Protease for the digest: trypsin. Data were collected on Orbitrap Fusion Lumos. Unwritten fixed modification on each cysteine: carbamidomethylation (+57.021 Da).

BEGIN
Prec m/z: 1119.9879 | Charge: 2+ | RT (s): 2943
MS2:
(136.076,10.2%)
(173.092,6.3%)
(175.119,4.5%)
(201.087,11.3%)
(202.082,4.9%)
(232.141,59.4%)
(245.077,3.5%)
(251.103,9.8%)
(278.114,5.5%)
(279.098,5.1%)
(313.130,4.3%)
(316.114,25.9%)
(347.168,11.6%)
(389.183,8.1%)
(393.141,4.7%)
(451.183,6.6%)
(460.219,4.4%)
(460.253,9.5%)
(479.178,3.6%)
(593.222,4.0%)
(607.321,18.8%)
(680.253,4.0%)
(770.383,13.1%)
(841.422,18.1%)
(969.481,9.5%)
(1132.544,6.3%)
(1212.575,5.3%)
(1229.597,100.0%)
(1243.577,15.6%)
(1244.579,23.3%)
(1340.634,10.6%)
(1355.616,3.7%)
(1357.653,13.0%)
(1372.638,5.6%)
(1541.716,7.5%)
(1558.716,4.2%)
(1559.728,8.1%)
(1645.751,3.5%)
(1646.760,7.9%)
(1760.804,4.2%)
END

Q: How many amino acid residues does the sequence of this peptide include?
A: Residue count: 18.

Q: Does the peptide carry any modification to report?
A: Yes, this peptide carries oxidation on W7.

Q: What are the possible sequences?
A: AEDYNSW(ox)QPYQAYFLDGR
Probability: 0.90
Alternative assignments: none in contention

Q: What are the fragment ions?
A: 175.119 y1, 232.141 y2, 347.168 y3, 460.253 y4, 607.321 y5, 770.383 y6, 841.422 y7, 969.481 y8, 1132.544 y9, 1229.597 y10, 1357.653 y11, 1559.728 y12, 1646.760 y13, 1760.804 y14, 201.087 b2, 316.114 b3, 479.178 b4, 593.222 b5, 680.253 b6, 1212.575 y10-NH3, 1340.634 y11-NH3, 1541.716 y12-H2O, 173.092 a2, 451.183 a4, 202.082 int(NS), 245.077 int(ED), 251.103 int(DY-CO), 278.114 int(YN), 279.098 int(DY), 389.183 int(QPY), 393.141 int(DYN), 460.219 int(PYQA), 136.076 immonium Y

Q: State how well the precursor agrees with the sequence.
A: Against the calculated m/z of 1119.9900, the error is -1.9 ppm.